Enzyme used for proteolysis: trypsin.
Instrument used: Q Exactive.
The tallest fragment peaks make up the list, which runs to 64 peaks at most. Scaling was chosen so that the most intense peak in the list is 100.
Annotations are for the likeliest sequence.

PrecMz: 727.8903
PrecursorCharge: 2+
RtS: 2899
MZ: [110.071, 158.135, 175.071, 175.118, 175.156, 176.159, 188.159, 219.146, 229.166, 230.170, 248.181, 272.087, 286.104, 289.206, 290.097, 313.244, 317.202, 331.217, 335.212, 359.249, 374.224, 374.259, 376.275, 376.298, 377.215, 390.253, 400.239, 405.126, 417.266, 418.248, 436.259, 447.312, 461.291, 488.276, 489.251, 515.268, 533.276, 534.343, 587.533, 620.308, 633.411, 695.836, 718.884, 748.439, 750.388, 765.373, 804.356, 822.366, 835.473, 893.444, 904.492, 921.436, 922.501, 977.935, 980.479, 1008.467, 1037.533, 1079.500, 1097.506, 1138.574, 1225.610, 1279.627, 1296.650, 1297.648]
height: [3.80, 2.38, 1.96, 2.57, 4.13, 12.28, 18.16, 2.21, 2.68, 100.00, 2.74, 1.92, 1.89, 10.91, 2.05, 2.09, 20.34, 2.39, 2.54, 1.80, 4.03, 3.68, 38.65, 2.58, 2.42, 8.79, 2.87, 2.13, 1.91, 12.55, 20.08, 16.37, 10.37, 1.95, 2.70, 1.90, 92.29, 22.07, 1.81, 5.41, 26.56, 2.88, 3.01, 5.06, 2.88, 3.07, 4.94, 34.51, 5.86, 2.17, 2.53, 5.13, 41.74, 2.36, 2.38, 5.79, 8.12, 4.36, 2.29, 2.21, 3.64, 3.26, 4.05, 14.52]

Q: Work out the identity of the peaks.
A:
y1 +K(+229.16)	376.275
y2 +A	447.312
y3 +S	534.343
y4 +V	633.411
y5 +D	748.439
y6 +S	835.473
y7 +S	922.501
y8 +N(+0.98)	1037.533
y9 +T	1138.574
b1 +(+229.16)-S	317.202
b2 +T	418.248
b3 +N(+0.98)	533.276
b4 +S	620.308
b6 +SD	822.366
b7 +V	921.436
b8 +S	1008.467
b9 +A	1079.500
y1-NH3	359.249
y7-H2O	904.492
b2-H2O	400.239
b3-H2O	515.268
b6-H2O	804.356
a1	289.206
a2	390.253
a7	893.444
parent-H2O^2	718.884
internal-SS	175.071
internal-N(+0.98)SS-H2O	272.087
internal-N(+0.98)SS	290.097
internal-N(+0.98)SSD	405.126
whole tag	230.170

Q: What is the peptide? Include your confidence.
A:
1. (+229.16)-STN(+0.98)SSDVSAK(+229.16) [secure]